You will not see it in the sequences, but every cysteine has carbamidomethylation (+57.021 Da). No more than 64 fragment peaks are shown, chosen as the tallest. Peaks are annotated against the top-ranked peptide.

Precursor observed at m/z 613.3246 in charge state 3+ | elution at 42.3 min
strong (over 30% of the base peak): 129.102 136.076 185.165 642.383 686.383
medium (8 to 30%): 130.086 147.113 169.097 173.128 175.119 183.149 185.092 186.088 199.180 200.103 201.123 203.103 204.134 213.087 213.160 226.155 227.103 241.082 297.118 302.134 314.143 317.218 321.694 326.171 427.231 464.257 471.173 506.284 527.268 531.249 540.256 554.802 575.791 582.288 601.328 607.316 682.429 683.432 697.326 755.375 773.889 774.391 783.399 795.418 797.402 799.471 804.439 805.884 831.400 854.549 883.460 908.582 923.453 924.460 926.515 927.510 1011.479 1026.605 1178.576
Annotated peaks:
147.113 y(1) +K
204.134 y(2) +G
317.218 y(3) +L
642.383 y(6) +PLD
321.694 y(6)++
554.802 y(10)++
804.439 y(14)++
129.102 y(1)-H2O
130.086 y(1)-NH3
213.087 b(2)-H2O
471.173 b(4)-H2O
540.256 b(9)-H2O++
1178.576 b(10)-H2O
203.103 a(2)
607.316 precursor-H2O+++
326.171 PLD internal
Peptide: ETEELKHETVPLDLGK (0.90)
Chemical formula: C80H132N20O29
Cleavages seen: 6 of 15
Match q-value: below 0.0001
Residues whose order the peaks leave open: E1-T2, E3-K6, H7-V10, P11-D13

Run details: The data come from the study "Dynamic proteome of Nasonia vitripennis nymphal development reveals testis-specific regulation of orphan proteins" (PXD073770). Sample source (organism): Nasonia vitripennis. Protease: trypsin. Instrument of acquisition: Q Exactive HF.